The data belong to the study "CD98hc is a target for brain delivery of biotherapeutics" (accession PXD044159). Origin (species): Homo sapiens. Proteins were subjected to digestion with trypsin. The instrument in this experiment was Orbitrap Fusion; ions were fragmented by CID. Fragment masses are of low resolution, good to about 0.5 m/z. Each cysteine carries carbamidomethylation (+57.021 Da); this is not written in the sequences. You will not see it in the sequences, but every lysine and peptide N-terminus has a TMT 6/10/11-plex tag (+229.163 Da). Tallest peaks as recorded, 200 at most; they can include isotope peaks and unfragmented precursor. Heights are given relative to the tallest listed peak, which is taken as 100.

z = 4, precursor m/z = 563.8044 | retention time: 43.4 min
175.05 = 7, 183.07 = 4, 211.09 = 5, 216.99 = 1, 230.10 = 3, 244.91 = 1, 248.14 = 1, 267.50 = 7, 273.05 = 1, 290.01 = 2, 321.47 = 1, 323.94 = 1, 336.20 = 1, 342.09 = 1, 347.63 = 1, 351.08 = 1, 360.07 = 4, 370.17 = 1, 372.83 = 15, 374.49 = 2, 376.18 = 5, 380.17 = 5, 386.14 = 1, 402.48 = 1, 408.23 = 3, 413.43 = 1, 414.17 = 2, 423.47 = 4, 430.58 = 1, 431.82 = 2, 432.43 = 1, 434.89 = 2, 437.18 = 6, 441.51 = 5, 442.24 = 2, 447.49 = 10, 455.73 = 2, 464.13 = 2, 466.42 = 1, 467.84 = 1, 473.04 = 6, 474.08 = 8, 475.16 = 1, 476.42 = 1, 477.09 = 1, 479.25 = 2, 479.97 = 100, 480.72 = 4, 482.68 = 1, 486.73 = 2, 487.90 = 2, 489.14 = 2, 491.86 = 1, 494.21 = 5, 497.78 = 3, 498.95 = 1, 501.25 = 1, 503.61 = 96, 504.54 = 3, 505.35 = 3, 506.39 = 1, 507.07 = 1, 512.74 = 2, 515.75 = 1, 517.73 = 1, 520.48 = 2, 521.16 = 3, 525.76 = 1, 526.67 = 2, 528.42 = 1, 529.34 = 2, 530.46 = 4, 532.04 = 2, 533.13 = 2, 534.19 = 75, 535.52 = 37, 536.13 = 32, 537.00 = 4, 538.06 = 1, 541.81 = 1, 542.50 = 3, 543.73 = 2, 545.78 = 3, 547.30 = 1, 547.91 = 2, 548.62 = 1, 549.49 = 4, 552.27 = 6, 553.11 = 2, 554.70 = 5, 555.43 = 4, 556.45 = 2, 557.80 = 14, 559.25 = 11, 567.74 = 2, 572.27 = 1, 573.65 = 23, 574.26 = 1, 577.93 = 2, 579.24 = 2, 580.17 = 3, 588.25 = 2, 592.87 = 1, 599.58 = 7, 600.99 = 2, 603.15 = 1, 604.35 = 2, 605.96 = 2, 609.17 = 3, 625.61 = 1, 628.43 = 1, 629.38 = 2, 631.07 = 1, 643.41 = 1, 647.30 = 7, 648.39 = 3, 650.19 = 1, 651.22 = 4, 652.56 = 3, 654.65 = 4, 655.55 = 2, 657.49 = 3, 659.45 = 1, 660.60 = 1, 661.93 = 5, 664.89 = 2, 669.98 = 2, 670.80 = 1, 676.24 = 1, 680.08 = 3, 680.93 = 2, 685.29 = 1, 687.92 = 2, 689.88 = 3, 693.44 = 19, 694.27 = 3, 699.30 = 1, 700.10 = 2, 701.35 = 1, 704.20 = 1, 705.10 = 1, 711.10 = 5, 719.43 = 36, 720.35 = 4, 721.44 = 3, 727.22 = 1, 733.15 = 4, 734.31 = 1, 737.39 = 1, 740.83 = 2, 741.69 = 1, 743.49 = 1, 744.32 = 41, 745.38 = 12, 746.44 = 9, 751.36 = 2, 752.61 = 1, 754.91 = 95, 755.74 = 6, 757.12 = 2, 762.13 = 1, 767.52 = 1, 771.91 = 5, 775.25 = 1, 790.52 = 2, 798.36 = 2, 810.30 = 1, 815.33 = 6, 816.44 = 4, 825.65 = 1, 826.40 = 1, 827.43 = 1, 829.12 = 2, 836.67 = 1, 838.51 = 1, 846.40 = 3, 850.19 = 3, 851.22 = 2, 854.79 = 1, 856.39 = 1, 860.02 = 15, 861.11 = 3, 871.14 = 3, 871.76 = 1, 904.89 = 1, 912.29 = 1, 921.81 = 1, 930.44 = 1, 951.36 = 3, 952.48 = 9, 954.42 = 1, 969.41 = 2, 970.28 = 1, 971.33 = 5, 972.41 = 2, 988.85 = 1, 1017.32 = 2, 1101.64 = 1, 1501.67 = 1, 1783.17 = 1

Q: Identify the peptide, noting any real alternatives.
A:
- RSESRVPPPSDAPLPFDR | high, 99%

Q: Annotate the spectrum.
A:
479.97  b11+++
503.61  b12+++
754.91  b12++
534.19  y4+
744.32  y6+
719.43  b11++
536.13  b13+++
573.65  b14+++
693.44  b17+++
860.02  b14++
372.83  y6++
557.80  y10++
745.38  y6+ isotope
559.25  parent-H2O++++
647.30  y5+
175.05  y1+
815.33  y7+
437.18  y3+
661.93  b10++
816.44  y7+ isotope
408.23  y7++
648.39  y5+ isotope
629.38  y5-H2O+
290.01  y2+

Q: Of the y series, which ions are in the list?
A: y1, y2, y3, y4, y5, y6, y7 and y10.

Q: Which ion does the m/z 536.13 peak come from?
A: Peak m/z 536.13 -> b13+++: the first 13 residues (RSESRVPPPSDAP), charge 3+.

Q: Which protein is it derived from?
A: Complement C1q tumor necrosis factor-related protein 5 (C1QTNF5, Q9BXJ0), residues 110 to 127.

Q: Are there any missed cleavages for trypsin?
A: missed=2; after R1 and R5.